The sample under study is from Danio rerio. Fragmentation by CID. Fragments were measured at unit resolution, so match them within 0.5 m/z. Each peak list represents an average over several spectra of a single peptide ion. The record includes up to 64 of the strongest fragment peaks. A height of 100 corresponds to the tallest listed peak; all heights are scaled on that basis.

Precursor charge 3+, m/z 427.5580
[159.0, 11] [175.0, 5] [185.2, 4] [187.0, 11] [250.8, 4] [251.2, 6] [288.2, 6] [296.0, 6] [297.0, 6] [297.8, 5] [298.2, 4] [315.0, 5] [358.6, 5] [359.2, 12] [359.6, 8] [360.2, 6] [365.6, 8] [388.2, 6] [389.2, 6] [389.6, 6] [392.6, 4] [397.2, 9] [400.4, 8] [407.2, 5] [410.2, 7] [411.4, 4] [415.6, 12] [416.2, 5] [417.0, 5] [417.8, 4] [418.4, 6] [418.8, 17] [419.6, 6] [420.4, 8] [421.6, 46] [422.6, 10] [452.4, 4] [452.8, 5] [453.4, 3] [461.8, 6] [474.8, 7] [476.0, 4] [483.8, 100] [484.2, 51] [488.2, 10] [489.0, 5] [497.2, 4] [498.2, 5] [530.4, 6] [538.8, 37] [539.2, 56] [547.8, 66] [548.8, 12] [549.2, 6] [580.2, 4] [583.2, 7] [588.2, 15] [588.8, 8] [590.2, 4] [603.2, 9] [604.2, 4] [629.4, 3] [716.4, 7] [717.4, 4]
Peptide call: DAQLHLDEALR
Posterior probability: 0.99
PTMs: none; Formula: C54H89N17O19; Matched intensity: 49%; Backbone bonds with an ion: 8 of 10; Order taken from the database: D1-A2, L4-H5
Annotated peaks: y1+ +R at 175.0; y2+ +L at 288.2; y3+ +A at 359.2; y4+ +E at 488.2; y5+ +D at 603.2; y6+ +L at 716.4; y8++ +LH at 483.8; y9++ +Q at 547.8; y9+++ at 365.6; b2+ +DA at 187.0; b3+ +Q at 315.0; b7++ at 397.2; b9++ +EA at 497.2; y9-H2O++ at 538.8; b4-H2O+ at 410.2; a2+ at 159.0; parent-H2O+++ at 421.6; y5+ iso1 at 604.2; y6+ iso1 at 717.4